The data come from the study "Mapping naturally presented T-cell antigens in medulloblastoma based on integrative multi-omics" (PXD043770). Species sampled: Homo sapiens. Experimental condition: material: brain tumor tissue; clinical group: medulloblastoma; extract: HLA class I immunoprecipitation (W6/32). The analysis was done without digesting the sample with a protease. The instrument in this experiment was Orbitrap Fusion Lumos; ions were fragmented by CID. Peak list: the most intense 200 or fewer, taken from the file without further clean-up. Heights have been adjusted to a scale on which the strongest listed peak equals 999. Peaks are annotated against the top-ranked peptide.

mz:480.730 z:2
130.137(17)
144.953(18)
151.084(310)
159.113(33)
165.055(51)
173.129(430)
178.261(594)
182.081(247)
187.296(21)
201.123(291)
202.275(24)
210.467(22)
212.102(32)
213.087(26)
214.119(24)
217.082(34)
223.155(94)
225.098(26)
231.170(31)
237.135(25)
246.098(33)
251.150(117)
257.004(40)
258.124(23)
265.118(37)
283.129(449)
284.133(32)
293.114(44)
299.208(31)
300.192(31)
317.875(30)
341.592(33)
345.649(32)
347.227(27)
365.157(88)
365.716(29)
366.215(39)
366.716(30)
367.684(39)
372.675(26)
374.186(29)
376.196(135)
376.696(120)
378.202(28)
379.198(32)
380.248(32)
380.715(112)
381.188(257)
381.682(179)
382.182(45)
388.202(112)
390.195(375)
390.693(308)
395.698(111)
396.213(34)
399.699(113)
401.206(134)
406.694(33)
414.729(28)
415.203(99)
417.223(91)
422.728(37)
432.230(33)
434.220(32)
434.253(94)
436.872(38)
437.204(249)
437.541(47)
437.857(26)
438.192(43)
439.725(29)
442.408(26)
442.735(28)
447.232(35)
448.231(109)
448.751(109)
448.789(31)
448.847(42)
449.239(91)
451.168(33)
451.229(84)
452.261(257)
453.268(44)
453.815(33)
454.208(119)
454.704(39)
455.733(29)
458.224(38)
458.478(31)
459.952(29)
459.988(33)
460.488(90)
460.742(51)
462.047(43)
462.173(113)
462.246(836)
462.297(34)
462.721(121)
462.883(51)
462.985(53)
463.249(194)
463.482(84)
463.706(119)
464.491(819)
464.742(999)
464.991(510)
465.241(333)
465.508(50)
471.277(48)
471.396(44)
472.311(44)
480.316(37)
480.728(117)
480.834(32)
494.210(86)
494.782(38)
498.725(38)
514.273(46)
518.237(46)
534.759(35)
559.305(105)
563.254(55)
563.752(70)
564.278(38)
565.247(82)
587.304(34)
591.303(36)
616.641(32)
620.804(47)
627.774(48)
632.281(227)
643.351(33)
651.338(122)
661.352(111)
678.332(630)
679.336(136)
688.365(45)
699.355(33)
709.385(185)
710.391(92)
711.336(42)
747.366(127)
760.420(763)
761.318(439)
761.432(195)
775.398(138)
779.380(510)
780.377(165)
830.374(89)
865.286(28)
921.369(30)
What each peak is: {"182.081": "y1 +Y", "283.129": "y2 +T", "396.213": "y3 +L", "494.210": "b5", "565.247": "b6 +A", "678.332": "b7 +L", "779.380": "b8 +T", "390.195": "b8 2+", "265.118": "y2-H2O", "378.202": "y3-H2O", "449.239": "y4-H2O", "381.188": "b8-H2O 2+", "381.682": "b8-NH3 2+", "480.728": "prec 2+", "284.133": "y2 isotope", "382.182": "b8-NH3 2+ isotope", "390.693": "b8 2+ isotope", "679.336": "b7 isotope", "780.377": "b8 isotope"}
Likeliest peptide: GNHGQALTY, probability 90%
Modified residues: none
Molecular formula: C41H61N13O14
Calculated mass: 959.4461 Da
Matched intensity: 22%
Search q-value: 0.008
Source protein: Serine racemase (SRR, Q9GZT4)
Observed mass: 959.445 Da
Order taken from the database: G1-Q5